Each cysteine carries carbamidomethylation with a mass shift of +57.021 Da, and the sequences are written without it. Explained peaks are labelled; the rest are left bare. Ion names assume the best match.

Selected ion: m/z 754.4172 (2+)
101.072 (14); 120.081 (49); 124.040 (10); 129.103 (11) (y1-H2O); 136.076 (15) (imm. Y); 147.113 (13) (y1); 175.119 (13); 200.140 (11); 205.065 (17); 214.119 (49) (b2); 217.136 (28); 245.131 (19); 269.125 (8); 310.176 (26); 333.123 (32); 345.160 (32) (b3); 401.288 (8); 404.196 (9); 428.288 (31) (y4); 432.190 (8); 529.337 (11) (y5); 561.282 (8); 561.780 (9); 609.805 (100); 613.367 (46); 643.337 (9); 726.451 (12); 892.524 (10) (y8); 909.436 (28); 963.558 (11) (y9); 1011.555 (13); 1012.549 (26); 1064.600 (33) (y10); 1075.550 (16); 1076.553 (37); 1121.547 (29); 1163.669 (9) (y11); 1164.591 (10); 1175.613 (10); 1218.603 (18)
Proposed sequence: VNMVTASYITPALK [99%]
Elemental formula: C68H114N16O20S | Theoretical neutral mass: 1506.8116 Da | Precursor mass error: +5.5 ppm | Intensity explained: 27% | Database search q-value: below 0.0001 | Protein: Alpha-aminoadipic semialdehyde synthase, mitochondrial (AASS, Q9UDR5) | Position in protein: 571-584 | Organism: Homo sapiens | Order taken from the database: V1-N2, S7-I9, P11-L13
Another precursor seems to contribute: GM(+15.99)QVSM(+15.99)DIPDILR, charge 2, m/z 753.87; its peaks: y1 = 175.119; b2 = 205.065; b3 = 333.123; y3 = 401.288; b4 = 432.190; y5 = 613.367; y6 = 726.451; y9 = 1075.550

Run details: Sample origin: Homo sapiens. Left ventricular myocardial biopsies from patients with aortic valve stenosis, mitral valve regurgitation and healthy donor hearts were profiled by label-free proteomics to find disease- and sex-specific protein changes. Individual samples were measured on an Orbitrap Fusion, and a pooled reference peptide mix from all groups was measured on a Q Exactive HF-X. The enzyme used for digestion was trypsin. Fragmentation | HCD.